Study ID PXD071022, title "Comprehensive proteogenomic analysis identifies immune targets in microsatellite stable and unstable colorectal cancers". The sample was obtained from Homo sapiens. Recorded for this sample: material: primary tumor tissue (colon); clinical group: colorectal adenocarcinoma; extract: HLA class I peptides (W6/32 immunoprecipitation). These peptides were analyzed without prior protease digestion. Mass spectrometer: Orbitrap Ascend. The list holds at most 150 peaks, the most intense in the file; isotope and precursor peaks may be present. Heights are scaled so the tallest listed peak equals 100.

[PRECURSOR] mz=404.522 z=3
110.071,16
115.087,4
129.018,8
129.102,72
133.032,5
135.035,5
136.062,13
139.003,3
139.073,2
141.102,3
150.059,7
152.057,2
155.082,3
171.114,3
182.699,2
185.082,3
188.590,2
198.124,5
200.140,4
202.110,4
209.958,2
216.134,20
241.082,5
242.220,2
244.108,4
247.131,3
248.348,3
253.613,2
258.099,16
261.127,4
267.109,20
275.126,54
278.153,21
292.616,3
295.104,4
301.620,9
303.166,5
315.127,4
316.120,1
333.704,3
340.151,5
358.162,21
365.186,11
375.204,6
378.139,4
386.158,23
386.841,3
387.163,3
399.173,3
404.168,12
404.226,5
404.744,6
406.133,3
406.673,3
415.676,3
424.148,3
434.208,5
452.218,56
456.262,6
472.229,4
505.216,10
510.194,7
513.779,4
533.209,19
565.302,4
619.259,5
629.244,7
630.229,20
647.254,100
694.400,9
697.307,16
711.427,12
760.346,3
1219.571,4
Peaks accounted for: [(110.071, "immonium H"), (150.059, "y1"), (198.124, "SK-18 internal"), (216.134, "SK internal"), (247.131, "a2"), (261.127, "y2-17"), (267.109, "b4^2+"), (275.126, "b2"), (278.153, "y2"), (303.166, "SSK internal"), (315.127, "b5-18^2+"), (365.186, "y3"), (386.158, "b3-18"), (387.163, "b3-18 M+1"), (415.676, "b7-17^2+"), (434.208, "y4-18"), (452.218, "y4"), (505.216, "a4"), (510.194, "HEEN internal"), (533.209, "b4"), (565.302, "y5"), (619.259, "a5"), (629.244, "b5-18"), (630.229, "b5-17"), (647.254, "b5"), (760.346, "b6")]
Match: HHEENISSKM
Confidence: firm, 99%
Competing matches: -
Modifications: none | Theoretical neutral mass: 1210.5401 Da | Intensity explained: 58% | Bonds covered: 7 of 9 | Protein match: Spectrin alpha chain, non-erythrocytic 1 (SPTAN1, Q13813) | Residues: 1942-1951 | Species: Homo sapiens